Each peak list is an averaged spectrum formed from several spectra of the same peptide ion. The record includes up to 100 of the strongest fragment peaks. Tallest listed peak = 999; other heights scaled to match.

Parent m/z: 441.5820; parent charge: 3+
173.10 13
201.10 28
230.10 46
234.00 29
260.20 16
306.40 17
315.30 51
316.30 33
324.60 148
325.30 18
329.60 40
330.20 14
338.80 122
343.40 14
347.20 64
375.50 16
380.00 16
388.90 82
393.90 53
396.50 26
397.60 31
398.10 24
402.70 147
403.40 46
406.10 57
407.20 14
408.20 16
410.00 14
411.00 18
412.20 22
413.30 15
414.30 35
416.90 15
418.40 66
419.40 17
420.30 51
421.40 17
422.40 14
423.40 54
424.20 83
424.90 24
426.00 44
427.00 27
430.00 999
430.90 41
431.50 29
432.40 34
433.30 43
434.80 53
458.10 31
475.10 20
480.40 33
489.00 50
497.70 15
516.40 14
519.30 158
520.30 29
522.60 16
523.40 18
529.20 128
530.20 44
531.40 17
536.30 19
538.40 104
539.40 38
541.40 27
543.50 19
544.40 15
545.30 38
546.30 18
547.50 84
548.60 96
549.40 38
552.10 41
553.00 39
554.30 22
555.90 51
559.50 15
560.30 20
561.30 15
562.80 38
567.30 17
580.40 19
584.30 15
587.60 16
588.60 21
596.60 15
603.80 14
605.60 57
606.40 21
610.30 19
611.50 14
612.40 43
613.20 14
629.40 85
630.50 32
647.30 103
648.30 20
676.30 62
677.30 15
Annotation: y3+ 347.20 | y5+ 519.30 | y6+ 647.30 | y6++ 324.60 | y10++ 547.50 | b2+ 230.10 | b5+ 529.20 | b6+ 676.30 | b6++ 338.80 | b7++ 402.70 | y7-H2O++ 388.90 | y8-H2O++ 424.20 | y10-H2O++ 538.40 | y5+ M+1 520.30 | b5+ M+1 530.20 | y6+ M+1 648.30 | b6+ M+1 677.30
Putative peptide: TKVEAFQTAISK (0.99)
Modifications: none
Formula: C59H99N15O19
Theoretical neutral mass: 1321.7242 Da
Protein match: Proteasome activator complex subunit 2 (Psme2, Q63798)
Position in protein: 154-165

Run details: organism=Rattus norvegicus. The method of fragmentation was CID. Expect fragment mass errors of up to 0.5 m/z.